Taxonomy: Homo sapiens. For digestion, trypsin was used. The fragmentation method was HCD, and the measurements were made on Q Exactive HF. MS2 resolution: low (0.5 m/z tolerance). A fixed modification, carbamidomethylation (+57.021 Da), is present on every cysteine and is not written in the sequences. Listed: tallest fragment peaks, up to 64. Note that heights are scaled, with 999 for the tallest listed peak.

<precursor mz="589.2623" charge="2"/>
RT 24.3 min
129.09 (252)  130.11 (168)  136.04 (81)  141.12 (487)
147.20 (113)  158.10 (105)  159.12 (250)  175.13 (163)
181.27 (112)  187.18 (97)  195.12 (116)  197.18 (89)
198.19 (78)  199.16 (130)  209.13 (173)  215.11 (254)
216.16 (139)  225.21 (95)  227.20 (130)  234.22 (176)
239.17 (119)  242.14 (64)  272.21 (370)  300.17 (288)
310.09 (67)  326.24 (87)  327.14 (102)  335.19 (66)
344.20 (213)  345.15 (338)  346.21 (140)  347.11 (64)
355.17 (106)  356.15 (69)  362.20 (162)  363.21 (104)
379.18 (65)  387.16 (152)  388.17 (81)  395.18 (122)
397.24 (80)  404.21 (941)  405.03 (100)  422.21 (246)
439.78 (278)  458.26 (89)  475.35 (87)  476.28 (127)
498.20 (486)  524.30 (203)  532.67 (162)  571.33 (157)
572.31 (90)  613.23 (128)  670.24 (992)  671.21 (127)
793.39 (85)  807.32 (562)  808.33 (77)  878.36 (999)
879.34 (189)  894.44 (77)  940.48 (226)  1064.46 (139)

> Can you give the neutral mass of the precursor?
Subtract 1.00728 from the m/z and multiply the result by 2: 1176.510 Da.

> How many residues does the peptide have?
9 residues long.

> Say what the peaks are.
878.36: y7+, 670.24: y5+, 404.21: y6++, 807.32: y6+, 498.20: y3+, 272.21: a2+, 300.17: b2+, 439.78: y7++, 159.12: Imm-W, 879.34: y7+ 13C, 175.13: y1+, 1064.46: y8+, 613.23: y4+, 671.21: y5+ 13C, 158.10: y1-NH3+, 136.04: Imm-Y, 808.33: y6+ 13C, 335.19: y2+

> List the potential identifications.
IWAHGDYCR
Chance of being right: 0.99
Other possibilities: none in contention

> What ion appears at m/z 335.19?
m/z 335.19 = y2+; the last 2 residues (CR), charge 1+.

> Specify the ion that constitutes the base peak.
The peak at m/z 878.36 is assigned to y7+, which represents the last 7 residues (AHGDYCR), charge 1+.